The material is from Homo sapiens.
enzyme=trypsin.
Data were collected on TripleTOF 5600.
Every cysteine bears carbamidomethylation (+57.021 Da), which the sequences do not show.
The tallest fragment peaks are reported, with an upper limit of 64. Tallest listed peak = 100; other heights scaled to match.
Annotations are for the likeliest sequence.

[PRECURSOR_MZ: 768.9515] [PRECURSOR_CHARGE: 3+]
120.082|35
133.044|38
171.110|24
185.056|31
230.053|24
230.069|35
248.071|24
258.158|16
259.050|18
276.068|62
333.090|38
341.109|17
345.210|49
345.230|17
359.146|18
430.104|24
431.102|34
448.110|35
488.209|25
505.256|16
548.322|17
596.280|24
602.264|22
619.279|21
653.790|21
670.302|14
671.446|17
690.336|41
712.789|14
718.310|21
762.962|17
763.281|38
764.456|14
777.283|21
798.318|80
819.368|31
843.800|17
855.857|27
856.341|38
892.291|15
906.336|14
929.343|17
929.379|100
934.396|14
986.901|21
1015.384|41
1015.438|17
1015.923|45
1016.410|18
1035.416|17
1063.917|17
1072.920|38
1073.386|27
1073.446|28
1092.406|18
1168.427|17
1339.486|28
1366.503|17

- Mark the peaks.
  y3 (345.210), y5 (619.279), y6 (690.336), y7 (819.368), y8 (934.396), y10²⁺ (596.280), y11²⁺ (653.790), y12²⁺ (718.310), y13²⁺ (798.318), y15²⁺ (929.379), y16²⁺ (986.901), y17²⁺ (1015.384), y18²⁺ (1072.920), b2 (276.068), b3 (333.090), b4 (448.110), b14²⁺ (843.800), y4-NH3 (488.209), y5-NH3 (602.264), y18-H2O²⁺ (1063.917), b4-H2O (430.104), b15-NH3²⁺ (892.291), a1 (133.044), a2 (248.071), parent-H2O³⁺ (762.962), parent-NH3³⁺ (763.281), RT internal (258.158), Imm-F (120.082)

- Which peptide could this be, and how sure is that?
  CDGDFDCEDRTDEANCPTK
Certainty: high
Other contenders: none

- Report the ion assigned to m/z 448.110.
  The peak at m/z 448.110 comes from b4, that is, the first 4 residues (CDGD), charge 1+.